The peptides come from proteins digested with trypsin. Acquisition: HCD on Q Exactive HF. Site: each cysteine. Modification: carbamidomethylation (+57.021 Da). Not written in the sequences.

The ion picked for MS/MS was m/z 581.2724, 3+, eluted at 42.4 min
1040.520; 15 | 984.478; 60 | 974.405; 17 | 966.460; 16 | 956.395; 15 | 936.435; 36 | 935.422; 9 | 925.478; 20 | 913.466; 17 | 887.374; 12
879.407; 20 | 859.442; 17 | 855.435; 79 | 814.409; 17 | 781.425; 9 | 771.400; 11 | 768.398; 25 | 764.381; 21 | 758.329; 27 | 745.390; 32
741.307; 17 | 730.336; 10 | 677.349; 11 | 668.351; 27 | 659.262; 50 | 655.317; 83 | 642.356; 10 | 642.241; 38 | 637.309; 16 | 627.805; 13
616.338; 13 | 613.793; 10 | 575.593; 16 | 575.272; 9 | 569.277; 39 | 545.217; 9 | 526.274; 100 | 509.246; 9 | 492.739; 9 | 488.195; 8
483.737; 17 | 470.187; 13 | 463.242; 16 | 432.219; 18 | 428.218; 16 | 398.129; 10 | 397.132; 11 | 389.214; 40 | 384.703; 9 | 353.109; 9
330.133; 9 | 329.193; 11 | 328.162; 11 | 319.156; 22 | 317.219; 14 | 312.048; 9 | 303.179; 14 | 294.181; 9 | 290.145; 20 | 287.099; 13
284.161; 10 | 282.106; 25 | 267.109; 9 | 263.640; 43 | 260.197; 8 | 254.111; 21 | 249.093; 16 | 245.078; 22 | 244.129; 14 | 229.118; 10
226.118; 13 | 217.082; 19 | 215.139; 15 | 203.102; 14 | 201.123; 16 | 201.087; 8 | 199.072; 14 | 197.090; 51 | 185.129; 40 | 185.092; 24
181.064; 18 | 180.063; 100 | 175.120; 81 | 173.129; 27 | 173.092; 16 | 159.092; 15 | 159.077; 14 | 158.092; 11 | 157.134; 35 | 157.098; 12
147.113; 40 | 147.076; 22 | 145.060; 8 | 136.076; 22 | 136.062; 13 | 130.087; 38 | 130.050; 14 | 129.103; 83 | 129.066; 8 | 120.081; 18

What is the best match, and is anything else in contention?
{"KDEDGNVESIEHVDR": 0.99}

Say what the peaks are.
  158.092 y1-NH3
  173.129 internal SI-CO
  175.120 y1
  199.072 internal ES-H2O
  201.123 internal SI
  217.082 internal ES
  226.118 b2-H2O
  229.118 internal VE
  244.129 b2
  245.078 internal DE
  263.640 y4^2+
  267.109 internal EH
  287.099 internal DGN
  290.145 y2
  319.156 y5-H2O^2+
  328.162 y5^2+
  330.133 b6^2+
  384.703 y6^2+
  389.214 y3
  428.218 y7^2+
  470.187 b4-H2O
  483.737 y8-H2O^2+
  488.195 b4
  492.739 y8^2+
  509.246 y4-NH3
  526.274 y4
  545.217 b5
  575.272 precursor-H2O^3+
  575.593 precursor-NH3^3+
  627.805 y11^2+
  637.309 y5-H2O
  642.241 b6-NH3
  655.317 y5
  659.262 b6
  730.336 a7
  741.307 b7-NH3
  758.329 b7
  768.398 y6
  855.435 y7
  887.374 b8
  956.395 b9-H2O
  966.460 y8-H2O
  974.405 b9
  984.478 y8

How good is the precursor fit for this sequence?
The computed m/z is 581.2711; the error is therefore +2.2 ppm.

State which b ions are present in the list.
b2, b4, b5, b6, b7, b8 and b9.

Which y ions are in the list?
y1, y2, y3, y4, y5, y6, y7, y8 and y11.